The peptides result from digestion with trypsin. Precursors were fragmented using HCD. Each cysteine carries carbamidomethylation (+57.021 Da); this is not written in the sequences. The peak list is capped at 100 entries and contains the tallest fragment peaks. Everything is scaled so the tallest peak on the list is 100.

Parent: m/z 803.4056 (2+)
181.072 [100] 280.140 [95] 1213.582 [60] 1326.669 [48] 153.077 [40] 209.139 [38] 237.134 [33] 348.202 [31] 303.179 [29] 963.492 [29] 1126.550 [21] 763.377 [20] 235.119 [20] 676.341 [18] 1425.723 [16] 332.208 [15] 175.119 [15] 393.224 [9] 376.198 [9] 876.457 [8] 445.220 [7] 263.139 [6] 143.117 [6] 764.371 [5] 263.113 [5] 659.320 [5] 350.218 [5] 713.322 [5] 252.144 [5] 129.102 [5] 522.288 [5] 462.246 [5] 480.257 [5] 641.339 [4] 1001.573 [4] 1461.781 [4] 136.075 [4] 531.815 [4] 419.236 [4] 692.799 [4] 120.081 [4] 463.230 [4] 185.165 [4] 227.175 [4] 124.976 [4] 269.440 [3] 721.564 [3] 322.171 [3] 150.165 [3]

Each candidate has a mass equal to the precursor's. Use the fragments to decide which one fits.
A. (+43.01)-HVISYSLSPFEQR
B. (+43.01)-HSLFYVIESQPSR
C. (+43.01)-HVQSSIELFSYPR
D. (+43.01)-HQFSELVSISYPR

(+43.01)-HVISYSLSPFEQR, labeled A. Matched ions (b and y): 14 for A, 3 for B, 5 for C and 3 for D.

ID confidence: firm
Assigned peaks: 181.072 b1+; 280.140 b2+; 1213.582 y10+; 1326.669 y11+; 153.077 a1+; 303.179 y2+; 963.492 y8+; 1126.550 y9+; 763.377 y6+; 676.341 y5+; 1425.723 y12+; 175.119 y1+; 393.224 b3+; 876.457 y7+; 659.320 y5-NH3+; 252.144 a2+; 462.246 b4-H2O+; 480.257 b4+; 136.075 immonium Y; 120.081 immonium F